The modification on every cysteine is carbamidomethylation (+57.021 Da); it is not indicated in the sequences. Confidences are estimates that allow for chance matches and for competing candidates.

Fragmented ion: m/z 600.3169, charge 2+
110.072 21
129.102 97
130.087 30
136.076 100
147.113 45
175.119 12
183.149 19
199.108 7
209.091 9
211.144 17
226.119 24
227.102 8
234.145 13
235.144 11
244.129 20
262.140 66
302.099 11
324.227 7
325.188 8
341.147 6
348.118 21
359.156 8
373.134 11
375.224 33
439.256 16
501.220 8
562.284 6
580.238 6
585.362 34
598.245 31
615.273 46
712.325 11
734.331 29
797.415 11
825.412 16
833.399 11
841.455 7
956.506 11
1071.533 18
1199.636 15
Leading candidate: KDDAANPIIDK
Assignment confidence: confident
Not ruled out: none
Calculated mass: 1198.6194 Da
Error: -0.1 ppm
Matched intensity: 69%
Observed mass: 1198.619 Da
Residues whose order the peaks leave open: A4-N6
Labelled peaks:
110.072 21 ?
129.102 97 y1-H2O+
130.087 30 y1-NH3+
136.076 100 ?
147.113 45 y1+
175.119 12 ?
183.149 19 internal PI-CO
199.108 7 ?
209.091 9 ?
211.144 17 internal PI
226.119 24 b2-H2O+
227.102 8 b2-NH3+
234.145 13 ?
235.144 11 ?
244.129 20 b2+
262.140 66 y2+
302.099 11 internal DDA
324.227 7 internal PII
325.188 8 internal NPI
341.147 6 b3-H2O+
348.118 21 ?
359.156 8 b3+
373.134 11 internal DDAA
375.224 33 y3+
439.256 16 internal PIID
501.220 8 ?
562.284 6 ?
580.238 6 ?
585.362 34 y5+
598.245 31 b6-NH3+
615.273 46 b6+
712.325 11 b7+
734.331 29 ?
797.415 11 a8+
825.412 16 b8+
833.399 11 ?
841.455 7 ?
956.506 11 y9+
1071.533 18 y10+
1199.636 15 ?

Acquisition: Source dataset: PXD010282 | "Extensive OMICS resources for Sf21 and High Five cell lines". Species in the dataset: Spodoptera frugiperda and Trichoplusia ni. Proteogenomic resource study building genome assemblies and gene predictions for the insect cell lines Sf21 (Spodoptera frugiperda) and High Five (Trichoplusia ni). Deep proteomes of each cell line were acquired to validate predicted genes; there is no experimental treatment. Experimental condition: strain: Sf21; material: cells; extract: tryptic peptides, high pH reversed-phase prefractionated; method: MaxQuant Andromeda peak list, HCD FTMS. Protein cleavage by trypsin. The software merged each recognised isotope cluster into one peak at charge 1.